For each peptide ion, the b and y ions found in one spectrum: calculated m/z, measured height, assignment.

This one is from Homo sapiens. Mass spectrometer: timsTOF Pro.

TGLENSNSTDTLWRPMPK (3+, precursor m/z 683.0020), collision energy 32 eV
m/z=272.160; relInt=53; id=b3
m/z=375.206; relInt=41; id=y3
m/z=401.203; relInt=52; id=b4
m/z=472.259; relInt=80; id=y4
m/z=515.246; relInt=31; id=b5
m/z=602.278; relInt=25; id=b6
m/z=628.360; relInt=26; id=y5
m/z=666.342; relInt=37; id=y11^2
m/z=716.321; relInt=37; id=b7
m/z=723.364; relInt=28; id=y12^2
m/z=766.880; relInt=51; id=y13^2
m/z=803.353; relInt=11; id=b8
m/z=814.439; relInt=20; id=y6
m/z=823.901; relInt=100; id=y14^2
m/z=888.423; relInt=69; id=y15^2
m/z=927.523; relInt=30; id=y7
m/z=944.965; relInt=25; id=y16^2
m/z=973.475; relInt=38; id=y17^2
m/z=1019.428; relInt=25; id=b10
m/z=1028.571; relInt=52; id=y8
m/z=1244.646; relInt=9; id=y10

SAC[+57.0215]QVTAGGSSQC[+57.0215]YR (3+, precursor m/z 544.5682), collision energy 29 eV
m/z=319.107; relInt=100; id=b3
m/z=338.182; relInt=38; id=y2
m/z=498.213; relInt=69; id=y3
m/z=546.234; relInt=96; id=b5
m/z=626.271; relInt=24; id=y4
m/z=713.304; relInt=33; id=y5
m/z=800.336; relInt=14; id=y6
m/z=857.357; relInt=78; id=y7
m/z=914.378; relInt=91; id=y8
m/z=919.394; relInt=73; id=b10
m/z=985.416; relInt=40; id=y9

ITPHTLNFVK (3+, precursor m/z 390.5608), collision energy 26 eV
m/z=429.745; relInt=93; id=y7^2
m/z=478.272; relInt=55; id=y8^2
m/z=507.293; relInt=100; id=y4
m/z=550.298; relInt=32; id=b5
m/z=620.377; relInt=33; id=y5
m/z=721.424; relInt=43; id=y6
m/z=858.483; relInt=50; id=y7

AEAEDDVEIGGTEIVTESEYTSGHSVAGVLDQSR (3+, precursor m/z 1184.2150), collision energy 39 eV
m/z=401.167; relInt=73; id=b4
m/z=516.194; relInt=34; id=b5
m/z=618.321; relInt=53; id=y5
m/z=631.221; relInt=58; id=b6
m/z=730.289; relInt=100; id=b7
m/z=845.448; relInt=52; id=y8
m/z=859.332; relInt=42; id=b8
m/z=896.927; relInt=59; id=y17^2
m/z=972.416; relInt=35; id=b9
m/z=1011.972; relInt=24; id=y19^2
m/z=1029.437; relInt=35; id=b10
m/z=1031.548; relInt=15; id=y10
m/z=1061.506; relInt=56; id=y20^2
m/z=1168.607; relInt=6; id=y11
m/z=1182.569; relInt=33; id=y22^2
m/z=1187.506; relInt=35; id=b12
m/z=1261.604; relInt=54; id=y24^2
m/z=1290.115; relInt=46; id=y25^2
m/z=1316.549; relInt=69; id=b13
m/z=1411.178; relInt=33; id=y27^2
m/z=1460.712; relInt=50; id=y28^2

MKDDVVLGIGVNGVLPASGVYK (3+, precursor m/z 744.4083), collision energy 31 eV
m/z=310.176; relInt=21; id=y2
m/z=361.198; relInt=49; id=y7^2
m/z=417.740; relInt=45; id=y8^2
m/z=466.266; relInt=15; id=y4
m/z=467.274; relInt=14; id=y9^2
m/z=490.197; relInt=16; id=b4
m/z=552.806; relInt=28; id=y11^2
m/z=553.298; relInt=11; id=y5
m/z=564.310; relInt=20; id=b11^2
m/z=589.265; relInt=13; id=b5
m/z=621.332; relInt=23; id=b12^2
m/z=624.335; relInt=15; id=y6
m/z=649.842; relInt=50; id=b13^2
m/z=687.393; relInt=30; id=y14^2
m/z=688.333; relInt=12; id=b6
m/z=699.376; relInt=16; id=b14^2
m/z=715.904; relInt=20; id=y15^2
m/z=721.388; relInt=100; id=y7
m/z=755.919; relInt=57; id=b15^2
m/z=772.446; relInt=10; id=y16^2
m/z=801.417; relInt=11; id=b7
m/z=821.980; relInt=19; id=y17^2
m/z=834.472; relInt=24; id=y8
m/z=858.439; relInt=24; id=b8
m/z=933.540; relInt=15; id=y9
m/z=961.524; relInt=9; id=b20^2
m/z=971.523; relInt=13; id=b9
m/z=990.562; relInt=20; id=y10
m/z=1028.544; relInt=18; id=b10
m/z=1104.605; relInt=12; id=y11

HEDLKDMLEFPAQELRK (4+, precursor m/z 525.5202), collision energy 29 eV
m/z=267.109; relInt=9; id=b2
m/z=303.214; relInt=22; id=y2
m/z=337.203; relInt=4; id=y5^2
m/z=369.674; relInt=18; id=b6^2
m/z=372.722; relInt=14; id=y6^2
m/z=382.136; relInt=70; id=b3
m/z=416.298; relInt=75; id=y3
m/z=421.248; relInt=53; id=y7^2
m/z=435.195; relInt=27; id=b7^2
m/z=491.737; relInt=14; id=b8^2
m/z=494.782; relInt=29; id=y8^2
m/z=495.220; relInt=58; id=b4
m/z=545.341; relInt=64; id=y4
m/z=556.258; relInt=47; id=b9^2
m/z=559.304; relInt=13; id=y9^2
m/z=615.846; relInt=17; id=y10^2
m/z=623.315; relInt=17; id=b5
m/z=629.792; relInt=38; id=b10^2
m/z=673.399; relInt=100; id=y5
m/z=678.319; relInt=10; id=b11^2
m/z=681.366; relInt=15; id=y11^2
m/z=713.837; relInt=12; id=b12^2
m/z=738.342; relInt=22; id=b6
m/z=738.879; relInt=8; id=y12^2
m/z=744.436; relInt=71; id=y6
m/z=802.927; relInt=13; id=y13^2
m/z=841.489; relInt=60; id=y7
m/z=842.388; relInt=3; id=b14^2
m/z=869.382; relInt=6; id=b7
m/z=982.466; relInt=10; id=b8
m/z=988.557; relInt=8; id=y8
m/z=1111.509; relInt=3; id=b9
m/z=1117.600; relInt=10; id=y9
m/z=1230.684; relInt=15; id=y10

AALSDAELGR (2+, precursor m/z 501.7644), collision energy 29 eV
m/z=345.224; relInt=45; id=y3
m/z=458.225; relInt=35; id=b5
m/z=474.267; relInt=55; id=y4
m/z=529.262; relInt=28; id=b6
m/z=545.304; relInt=73; id=y5
m/z=660.331; relInt=59; id=y6
m/z=747.363; relInt=100; id=y7
m/z=771.388; relInt=20; id=b8
m/z=860.447; relInt=39; id=y8

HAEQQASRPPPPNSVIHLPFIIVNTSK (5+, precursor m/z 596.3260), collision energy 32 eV
m/z=335.193; relInt=56; id=y3
m/z=338.146; relInt=96; id=b3
m/z=449.235; relInt=21; id=y4
m/z=454.720; relInt=48; id=b8^2
m/z=466.204; relInt=56; id=b4
m/z=503.247; relInt=56; id=b9^2
m/z=548.304; relInt=100; id=y5
m/z=594.263; relInt=34; id=b5
m/z=600.299; relInt=33; id=b11^2
m/z=661.388; relInt=30; id=y6
m/z=665.300; relInt=50; id=b6
m/z=691.414; relInt=34; id=y12^2
m/z=749.363; relInt=70; id=b14^2
m/z=752.332; relInt=46; id=b7
m/z=774.472; relInt=45; id=y7
m/z=784.464; relInt=46; id=y14^2
m/z=798.898; relInt=80; id=b15^2
m/z=855.440; relInt=67; id=b16^2
m/z=923.969; relInt=52; id=b17^2
m/z=1018.593; relInt=9; id=y9

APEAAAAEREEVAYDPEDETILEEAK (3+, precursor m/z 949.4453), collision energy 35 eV
m/z=298.140; relInt=51; id=b3
m/z=347.193; relInt=43; id=y3
m/z=369.177; relInt=44; id=b4
m/z=440.214; relInt=16; id=b5
m/z=476.235; relInt=41; id=y4
m/z=511.251; relInt=17; id=b6
m/z=563.262; relInt=88; id=b11^2
m/z=582.288; relInt=54; id=b7
m/z=589.319; relInt=29; id=y5
m/z=612.796; relInt=60; id=b12^2
m/z=637.312; relInt=37; id=y11^2
m/z=648.315; relInt=49; id=b13^2
m/z=694.825; relInt=55; id=y12^2
m/z=711.331; relInt=13; id=b8
m/z=729.847; relInt=68; id=b14^2
m/z=776.357; relInt=54; id=y13^2
m/z=787.360; relInt=42; id=b15^2
m/z=803.451; relInt=14; id=y7
m/z=811.875; relInt=53; id=y14^2
m/z=835.886; relInt=57; id=b16^2
m/z=861.409; relInt=100; id=y15^2
m/z=867.432; relInt=29; id=b9
m/z=900.408; relInt=44; id=b17^2
m/z=996.474; relInt=35; id=b10
m/z=1022.443; relInt=40; id=b19^2
m/z=1047.521; relInt=16; id=y9
m/z=1125.517; relInt=36; id=b11
m/z=1133.024; relInt=34; id=y19^2
m/z=1204.061; relInt=51; id=y21^2
m/z=1224.585; relInt=29; id=b12
m/z=1239.580; relInt=27; id=y22^2
m/z=1273.616; relInt=6; id=y11
m/z=1275.098; relInt=31; id=y23^2
m/z=1295.623; relInt=27; id=b13
m/z=1388.643; relInt=25; id=y12

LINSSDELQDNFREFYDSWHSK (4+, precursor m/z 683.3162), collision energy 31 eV
m/z=341.218; relInt=38; id=b3
m/z=371.204; relInt=34; id=y3
m/z=644.315; relInt=31; id=y5
m/z=677.812; relInt=100; id=y10^2
m/z=759.342; relInt=32; id=y6
m/z=808.368; relInt=32; id=y12^2
m/z=1108.488; relInt=52; id=y17^2